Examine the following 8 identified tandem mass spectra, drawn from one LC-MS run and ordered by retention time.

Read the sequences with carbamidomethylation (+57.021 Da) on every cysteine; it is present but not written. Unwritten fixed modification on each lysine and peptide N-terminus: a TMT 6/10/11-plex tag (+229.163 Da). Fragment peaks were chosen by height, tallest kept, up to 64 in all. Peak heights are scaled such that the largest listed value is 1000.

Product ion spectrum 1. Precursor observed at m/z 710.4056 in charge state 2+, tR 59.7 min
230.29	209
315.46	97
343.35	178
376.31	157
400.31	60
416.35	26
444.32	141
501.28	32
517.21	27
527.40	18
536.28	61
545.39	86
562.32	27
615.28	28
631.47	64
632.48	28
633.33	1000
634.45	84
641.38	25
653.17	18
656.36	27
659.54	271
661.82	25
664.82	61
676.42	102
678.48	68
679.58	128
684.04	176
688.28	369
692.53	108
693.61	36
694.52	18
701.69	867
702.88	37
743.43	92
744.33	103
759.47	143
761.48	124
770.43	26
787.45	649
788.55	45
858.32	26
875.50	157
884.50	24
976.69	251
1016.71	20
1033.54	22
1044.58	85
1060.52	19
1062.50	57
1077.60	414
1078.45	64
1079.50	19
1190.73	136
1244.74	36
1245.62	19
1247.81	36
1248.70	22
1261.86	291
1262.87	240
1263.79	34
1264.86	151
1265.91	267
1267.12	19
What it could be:
- LTTNQPCK, 0.99
Fragment matches:
- 343.35: b1
- 376.31: y1
- 416.35: a2
- 444.32: b2
- 527.40: b3-18
- 536.28: y2
- 545.39: b3
- 631.47: a4
- 633.33: y3
- 634.45: y3 isotope
- 641.38: b4-18
- 659.54: b4
- 701.69: parent-18^2
- 743.43: y4-18
- 759.47: a5
- 761.48: y4
- 770.43: b5-17
- 787.45: b5
- 788.55: b5 isotope
- 875.50: y5
- 884.50: b6
- 976.69: y6
- 1044.58: b7
- 1060.52: y7-17
- 1077.60: y7
- 1078.45: y7 isotope

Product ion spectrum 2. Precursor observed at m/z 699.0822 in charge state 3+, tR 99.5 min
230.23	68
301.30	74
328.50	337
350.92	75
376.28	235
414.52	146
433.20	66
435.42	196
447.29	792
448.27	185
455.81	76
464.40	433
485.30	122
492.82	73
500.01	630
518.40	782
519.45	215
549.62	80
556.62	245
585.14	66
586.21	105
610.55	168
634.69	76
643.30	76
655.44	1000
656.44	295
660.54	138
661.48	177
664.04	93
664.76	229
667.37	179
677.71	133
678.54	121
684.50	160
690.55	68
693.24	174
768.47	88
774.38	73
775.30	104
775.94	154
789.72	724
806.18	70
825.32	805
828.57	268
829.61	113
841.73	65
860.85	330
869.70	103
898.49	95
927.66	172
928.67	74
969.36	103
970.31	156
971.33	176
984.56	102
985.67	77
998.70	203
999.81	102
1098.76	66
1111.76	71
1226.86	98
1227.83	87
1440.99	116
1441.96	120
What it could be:
- AIATGGQVALDTLHAAK, 0.99
Fragment matches:
- 301.30: b1
- 328.50: y4^2
- 350.92: b6^2
- 376.28: y1
- 414.52: b2
- 435.42: y6^2
- 447.29: y2
- 448.27: y2 isotope
- 464.40: b8^2
- 485.30: b3
- 492.82: y7^2
- 500.01: b9^2
- 518.40: y3
- 519.45: y3 isotope
- 549.62: y8^2
- 556.62: b10^2
- 585.14: y9^2
- 634.69: y10^2
- 643.30: b5
- 655.44: y4
- 656.44: y4 isotope
- 664.76: b12^2
- 693.24: parent-18^3
- 768.47: y5
- 789.72: b14^2
- 806.18: y14^2
- 825.32: b15^2
- 828.57: b7
- 829.61: b7 isotope
- 841.73: y15^2
- 860.85: b16^2
- 869.70: y6
- 898.49: y16^2
- 927.66: b8
- 928.67: b8 isotope
- 984.56: y7
- 985.67: y7 isotope
- 998.70: b9
- 999.81: b9 isotope
- 1111.76: b10
- 1226.86: b11
- 1227.83: b11 isotope
- 1440.99: b13
- 1441.96: b13 isotope

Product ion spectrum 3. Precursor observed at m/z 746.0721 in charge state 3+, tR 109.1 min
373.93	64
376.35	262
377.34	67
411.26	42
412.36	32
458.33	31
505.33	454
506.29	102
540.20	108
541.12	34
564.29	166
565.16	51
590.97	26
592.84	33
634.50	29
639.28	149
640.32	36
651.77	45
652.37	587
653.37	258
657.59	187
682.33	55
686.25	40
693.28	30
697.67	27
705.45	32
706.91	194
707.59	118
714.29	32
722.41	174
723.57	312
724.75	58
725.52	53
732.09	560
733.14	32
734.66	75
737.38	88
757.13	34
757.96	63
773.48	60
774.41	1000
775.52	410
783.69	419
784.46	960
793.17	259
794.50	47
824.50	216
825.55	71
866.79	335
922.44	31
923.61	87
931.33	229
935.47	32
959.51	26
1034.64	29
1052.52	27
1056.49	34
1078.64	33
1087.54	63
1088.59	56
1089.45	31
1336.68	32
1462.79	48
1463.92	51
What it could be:
- YGNPIPGQQEVTAFEK, 0.99
Fragment matches:
- 376.35: y1
- 377.34: y1 isotope
- 505.33: y2
- 506.29: y2 isotope
- 564.29: b3
- 565.16: b3 isotope
- 590.97: y8^2
- 592.84: b9^2
- 652.37: y3
- 653.37: y3 isotope
- 657.59: b10^2
- 705.45: y4-18
- 706.91: b11^2
- 723.57: y4
- 724.75: y4 isotope
- 732.09: y11^2
- 774.41: b5
- 775.52: b5 isotope
- 793.17: b13^2
- 824.50: y5
- 825.55: y5 isotope
- 866.79: b14^2
- 923.61: y6
- 931.33: b15^2
- 1034.64: y7-18
- 1052.52: y7
- 1056.49: b8
- 1462.79: y11
- 1463.92: y11 isotope

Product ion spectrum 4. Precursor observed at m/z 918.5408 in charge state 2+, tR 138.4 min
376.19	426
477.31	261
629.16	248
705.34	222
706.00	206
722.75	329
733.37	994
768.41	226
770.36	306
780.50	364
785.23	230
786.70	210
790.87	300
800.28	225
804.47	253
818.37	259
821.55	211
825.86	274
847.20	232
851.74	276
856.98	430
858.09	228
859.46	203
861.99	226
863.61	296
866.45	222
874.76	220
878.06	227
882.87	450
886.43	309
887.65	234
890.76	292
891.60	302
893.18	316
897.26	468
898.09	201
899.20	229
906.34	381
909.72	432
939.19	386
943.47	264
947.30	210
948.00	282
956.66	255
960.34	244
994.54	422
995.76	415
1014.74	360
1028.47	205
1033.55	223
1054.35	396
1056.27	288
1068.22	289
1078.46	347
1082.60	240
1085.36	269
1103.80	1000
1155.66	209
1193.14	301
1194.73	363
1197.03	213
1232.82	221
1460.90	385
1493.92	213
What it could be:
- LCTEPIISAFVK, 0.98
Fragment matches:
- 376.19: y1
- 705.34: a4
- 733.37: b4
- 780.50: y5
- 909.72: parent-18^2
- 943.47: b6
- 1103.80: y8
- 1232.82: y9
- 1460.90: b11
- 1493.92: y11

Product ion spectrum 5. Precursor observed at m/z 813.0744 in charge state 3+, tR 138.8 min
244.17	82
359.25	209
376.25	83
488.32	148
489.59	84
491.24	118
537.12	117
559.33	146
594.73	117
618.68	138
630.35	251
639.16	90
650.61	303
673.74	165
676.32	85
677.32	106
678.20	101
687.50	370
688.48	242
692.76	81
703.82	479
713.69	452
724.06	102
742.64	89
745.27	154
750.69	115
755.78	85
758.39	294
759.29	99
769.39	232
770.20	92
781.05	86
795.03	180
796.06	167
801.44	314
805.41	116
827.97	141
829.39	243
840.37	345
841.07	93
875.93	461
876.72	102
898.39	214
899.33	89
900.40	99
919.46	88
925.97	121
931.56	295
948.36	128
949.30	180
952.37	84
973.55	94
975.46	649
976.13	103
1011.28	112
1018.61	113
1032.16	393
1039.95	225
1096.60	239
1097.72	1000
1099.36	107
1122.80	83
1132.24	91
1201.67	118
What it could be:
- ECLLWSSTAEMAAAQAEIAR, 0.99
Fragment matches:
- 359.25: y3 or b1
- 488.32: y4
- 491.24: a2
- 559.33: y5
- 687.50: y6
- 703.82: b10^2
- 758.39: y7
- 759.29: y7 isotope
- 769.39: b11^2
- 829.39: y8
- 840.37: b13^2
- 875.93: b14^2
- 900.40: y9
- 931.56: b5
- 975.46: b16^2
- 1018.61: b6
- 1039.95: y19^2 or b17^2
- 1096.60: b18^2
- 1132.24: b19^2

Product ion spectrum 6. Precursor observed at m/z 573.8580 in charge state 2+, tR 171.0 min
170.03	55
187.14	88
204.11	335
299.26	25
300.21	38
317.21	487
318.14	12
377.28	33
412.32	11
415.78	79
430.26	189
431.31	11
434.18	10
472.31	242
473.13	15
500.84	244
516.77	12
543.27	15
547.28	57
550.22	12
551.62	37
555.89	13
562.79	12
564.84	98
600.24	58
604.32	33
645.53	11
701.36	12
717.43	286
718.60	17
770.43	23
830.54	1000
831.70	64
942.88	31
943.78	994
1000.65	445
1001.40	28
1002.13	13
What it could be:
- FGLGLILGQ, 0.99
Fragment matches:
- 187.14: y2-17
- 204.11: y2
- 299.26: y3-18
- 300.21: y3-17
- 317.21: y3
- 377.28: b1
- 430.26: y4
- 431.31: y4 isotope
- 547.28: b3
- 564.84: parent-18^2
- 600.24: y6
- 604.32: b4
- 717.43: b5
- 718.60: b5 isotope
- 770.43: y8
- 830.54: b6
- 831.70: b6 isotope
- 943.78: b7
- 1000.65: b8

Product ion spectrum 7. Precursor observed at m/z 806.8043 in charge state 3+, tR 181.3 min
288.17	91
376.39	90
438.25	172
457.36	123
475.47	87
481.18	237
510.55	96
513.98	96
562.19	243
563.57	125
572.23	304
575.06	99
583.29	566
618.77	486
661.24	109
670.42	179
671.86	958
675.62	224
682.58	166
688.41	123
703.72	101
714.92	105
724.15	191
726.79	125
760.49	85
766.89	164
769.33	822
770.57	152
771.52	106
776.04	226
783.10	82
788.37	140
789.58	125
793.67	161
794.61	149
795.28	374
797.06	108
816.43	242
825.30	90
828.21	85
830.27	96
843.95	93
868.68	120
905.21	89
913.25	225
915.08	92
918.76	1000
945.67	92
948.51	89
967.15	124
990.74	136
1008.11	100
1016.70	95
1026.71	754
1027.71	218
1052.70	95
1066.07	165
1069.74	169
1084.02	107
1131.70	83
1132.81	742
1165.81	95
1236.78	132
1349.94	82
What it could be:
- GALTPDELPILNSVWPVVLR, 0.90
Fragment matches:
- 288.17: y2
- 572.23: b4
- 583.29: y5
- 618.77: b10^2
- 675.62: b11^2
- 766.89: b13-18^2
- 769.33: y6
- 776.04: b13^2
- 816.43: b14-18^2
- 825.30: b14^2
- 913.25: b7
- 918.76: b15^2
- 967.15: b16^2
- 1016.70: b17^2
- 1026.71: b8
- 1027.71: b8 isotope
- 1066.07: b18^2
- 1236.78: b10

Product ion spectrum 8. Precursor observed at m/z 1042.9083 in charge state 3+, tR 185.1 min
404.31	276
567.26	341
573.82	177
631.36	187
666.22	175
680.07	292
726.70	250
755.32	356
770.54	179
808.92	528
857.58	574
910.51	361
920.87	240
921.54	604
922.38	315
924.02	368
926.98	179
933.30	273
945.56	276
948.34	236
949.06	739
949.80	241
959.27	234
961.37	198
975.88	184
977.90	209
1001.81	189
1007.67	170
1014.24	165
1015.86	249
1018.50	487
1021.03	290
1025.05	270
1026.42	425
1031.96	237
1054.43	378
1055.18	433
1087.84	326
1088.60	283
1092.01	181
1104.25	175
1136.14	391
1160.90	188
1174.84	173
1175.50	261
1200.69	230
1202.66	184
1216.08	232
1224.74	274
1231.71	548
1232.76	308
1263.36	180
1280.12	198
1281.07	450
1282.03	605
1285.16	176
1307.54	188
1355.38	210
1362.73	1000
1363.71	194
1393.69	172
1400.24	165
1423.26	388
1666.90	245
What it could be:
- CLQLLTESGPPPIALTDAVLQLYTQR, 0.99
Fragment matches:
- 404.31: y3
- 567.26: y4
- 631.36: b3
- 857.58: b5
- 910.51: b15^2
- 921.54: y7
- 922.38: y7 isotope
- 961.37: b16^2
- 1018.50: b17^2
- 1021.03: y19^2
- 1054.43: b18^2
- 1087.84: b7
- 1174.84: b8
- 1231.71: b9
- 1232.76: b9 isotope
- 1281.07: b22^2
- 1307.54: y11
- 1362.73: b23^2

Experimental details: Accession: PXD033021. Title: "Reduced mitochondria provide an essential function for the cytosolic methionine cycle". The sample is from Paratrimastix pyriformis. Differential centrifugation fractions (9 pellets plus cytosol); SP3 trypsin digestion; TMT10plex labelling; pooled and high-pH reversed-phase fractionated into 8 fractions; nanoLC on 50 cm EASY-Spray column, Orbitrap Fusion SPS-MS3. Recorded for this sample: material: cells; tmt channels: differential centrifugation subcellular fractions (LOPIT). Proteolytic enzyme: trypsin. The instrument in this experiment was Orbitrap Fusion; ions were fragmented by CID. Fragments were measured at unit resolution, so match them within 0.5 m/z.